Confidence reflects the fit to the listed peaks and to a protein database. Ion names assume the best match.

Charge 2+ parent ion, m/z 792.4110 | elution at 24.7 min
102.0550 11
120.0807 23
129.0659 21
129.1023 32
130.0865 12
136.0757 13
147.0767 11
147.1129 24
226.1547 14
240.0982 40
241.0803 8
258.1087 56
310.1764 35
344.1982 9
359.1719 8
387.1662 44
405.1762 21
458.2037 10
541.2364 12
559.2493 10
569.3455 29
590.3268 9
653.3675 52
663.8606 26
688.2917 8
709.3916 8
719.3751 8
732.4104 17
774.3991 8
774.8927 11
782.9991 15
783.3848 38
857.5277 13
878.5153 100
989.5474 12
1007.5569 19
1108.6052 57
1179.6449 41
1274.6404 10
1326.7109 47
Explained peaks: 878.5153 (y7), 1108.6052 (y9), 258.1087 (b2), 653.3675 (y5), 1326.7109 (y11), 387.1662 (b3-H2O), 1179.6449 (y10), 240.0982 (b2-H2O), 310.1764 (y2), 129.1023 (y1-H2O), 569.3455 (int(PKPFV)), 663.8606 (y11++), 147.1129 (y1), 120.0807 (Imm-F), 405.1762 (b3), 1007.5569 (y8), 732.4104 (int(PKPFVY)), 226.1547 (int(PK)), 136.0757 (Imm-Y), 989.5474 (y8-H2O), 130.0865 (y1-NH3), 102.0550 (a1), 458.2037 (b4-H2O), 1274.6404 (b11), 559.2493 (b5-H2O), 590.3268 (y10++), 344.1982 (int(PFV)), 241.0803 (b2-NH3), 719.3751 (y12-NH3++), 688.2917 (b6-H2O)
Putative peptide: EQFATEPKPFVYK
Confidence: firm, 99%
Modifications: none | Theoretical neutral mass: 1582.8031 Da | Error: +2.7 ppm | Matched intensity: 85% | Backbone bonds with an ion: 8 of 12 | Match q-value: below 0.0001 | Neutral mass: 1582.807 Da

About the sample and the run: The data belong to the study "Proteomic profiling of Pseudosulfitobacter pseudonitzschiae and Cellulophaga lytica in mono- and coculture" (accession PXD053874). The study covers Cellulophaga lytica and Pseudosulfitobacter pseudonitzschiae. Recorded for this sample: material: cells from agar colonies; medium: RMAR agar (1.2% agar). The peptides come from proteins digested with trypsin. How were the spectra acquired? On Orbitrap Exploris 480, using HCD.